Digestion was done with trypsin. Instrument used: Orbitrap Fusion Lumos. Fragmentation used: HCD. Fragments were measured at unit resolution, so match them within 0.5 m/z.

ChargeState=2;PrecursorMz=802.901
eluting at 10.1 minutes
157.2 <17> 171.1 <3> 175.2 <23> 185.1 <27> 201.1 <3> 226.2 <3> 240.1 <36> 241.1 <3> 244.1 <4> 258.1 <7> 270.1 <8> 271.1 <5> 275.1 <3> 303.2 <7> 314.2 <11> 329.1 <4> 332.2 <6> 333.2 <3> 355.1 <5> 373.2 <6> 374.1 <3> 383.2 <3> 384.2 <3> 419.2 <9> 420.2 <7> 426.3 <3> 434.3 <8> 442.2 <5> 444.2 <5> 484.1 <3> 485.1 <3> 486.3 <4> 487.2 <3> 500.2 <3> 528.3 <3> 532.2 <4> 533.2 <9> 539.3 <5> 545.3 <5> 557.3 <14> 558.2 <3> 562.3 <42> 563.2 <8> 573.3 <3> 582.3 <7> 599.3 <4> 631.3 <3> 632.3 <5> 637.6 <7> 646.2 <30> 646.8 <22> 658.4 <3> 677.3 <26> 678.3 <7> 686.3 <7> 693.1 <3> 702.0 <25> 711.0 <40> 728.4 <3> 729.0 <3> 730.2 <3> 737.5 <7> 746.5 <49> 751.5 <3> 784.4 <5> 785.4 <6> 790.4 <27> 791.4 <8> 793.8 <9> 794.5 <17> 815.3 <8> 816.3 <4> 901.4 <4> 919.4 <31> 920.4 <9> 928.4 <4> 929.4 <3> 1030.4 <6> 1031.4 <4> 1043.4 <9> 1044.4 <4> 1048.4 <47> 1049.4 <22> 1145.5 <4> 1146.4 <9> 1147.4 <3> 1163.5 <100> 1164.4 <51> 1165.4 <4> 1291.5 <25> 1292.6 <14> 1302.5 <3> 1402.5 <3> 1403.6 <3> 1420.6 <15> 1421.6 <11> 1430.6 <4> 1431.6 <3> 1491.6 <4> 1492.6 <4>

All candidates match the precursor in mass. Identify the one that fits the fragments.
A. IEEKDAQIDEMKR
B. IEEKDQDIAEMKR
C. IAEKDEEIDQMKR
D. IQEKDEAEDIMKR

C, i.e. IAEKDEEIDQMKR. Looking at matched b and y ions, we get 13 for A, 11 for B, 26 for C and 8 for D.

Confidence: almost certain
Peak identities:
175.2,y1
303.2,y2
434.3,y3
562.3,y4
677.3,y5
790.4,y6
919.4,y7
1048.4,y8
1163.5,y9
582.3,y9^2
1291.5,y10
646.2,y10^2
1420.6,y11
711.0,y11^2
1491.6,y12
746.5,y12^2
185.1,b2
314.2,b3
442.2,b4
557.3,b5
686.3,b6
815.3,b7
928.4,b8
1043.4,b9
1302.5,b11
1430.6,b12
545.3,y4-NH3
901.4,y7-H2O
1030.4,y8-H2O
1145.5,y9-H2O
1146.4,y9-NH3
1403.6,y11-NH3
702.0,y11-H2O^2
539.3,b5-H2O
157.2,a2 or y1-H2O
793.8,p-H2O^2
558.2,b5+i
563.2,y4+i
678.3,y5+i
791.4,y6+i
816.3,b7+i
920.4,y7+i
929.4,b8+i
1044.4,b9+i
1049.4,y8+i
1147.4,y9-NH3+i
1164.4,y9+i
1292.6,y10+i
1421.6,y11+i
1431.6,b12+i
1492.6,y12+i